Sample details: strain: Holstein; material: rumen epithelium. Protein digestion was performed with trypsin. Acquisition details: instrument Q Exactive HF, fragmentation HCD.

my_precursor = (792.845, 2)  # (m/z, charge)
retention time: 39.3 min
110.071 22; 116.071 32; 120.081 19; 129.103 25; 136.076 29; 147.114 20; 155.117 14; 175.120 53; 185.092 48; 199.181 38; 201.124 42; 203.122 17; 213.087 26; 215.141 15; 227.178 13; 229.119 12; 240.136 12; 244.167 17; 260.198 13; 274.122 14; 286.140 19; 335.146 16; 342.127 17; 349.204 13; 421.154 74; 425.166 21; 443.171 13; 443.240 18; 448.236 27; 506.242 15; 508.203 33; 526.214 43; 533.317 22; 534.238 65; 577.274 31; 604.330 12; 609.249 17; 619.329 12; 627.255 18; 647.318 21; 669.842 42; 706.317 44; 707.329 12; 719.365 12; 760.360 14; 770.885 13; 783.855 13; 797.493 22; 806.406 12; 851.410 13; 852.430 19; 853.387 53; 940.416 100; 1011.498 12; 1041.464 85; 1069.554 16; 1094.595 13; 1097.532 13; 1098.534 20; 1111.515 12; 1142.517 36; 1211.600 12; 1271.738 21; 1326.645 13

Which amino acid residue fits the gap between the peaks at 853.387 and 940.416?
Gap of 87.029 observed, consistent with residue mass 87.032 for serine (S).

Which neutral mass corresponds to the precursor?
The calculation (m/z − 1.00728) × 2 returns 1583.675 Da.

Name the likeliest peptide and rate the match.
[Gln->pyro-Glu]-QTETTTSFEELC[Carbamidomethyl]R
Match confidence: confident
Alternative assignments: none

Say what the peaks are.
120.081: imm(F); 175.120: y1; 185.092: a2; 213.087: b2; 274.122: int LC[Carbamidomethyl]; 335.146: y2; 342.127: b3; 425.166: b4-H2O; 443.171: b4; 448.236: y3; 526.214: b5-H2O; 577.274: y4; 627.255: b6-H2O; 706.317: y5; 783.855: prec-H2O²⁺; 853.387: y6; 940.416: y7; 1041.464: y8; 1142.517: y9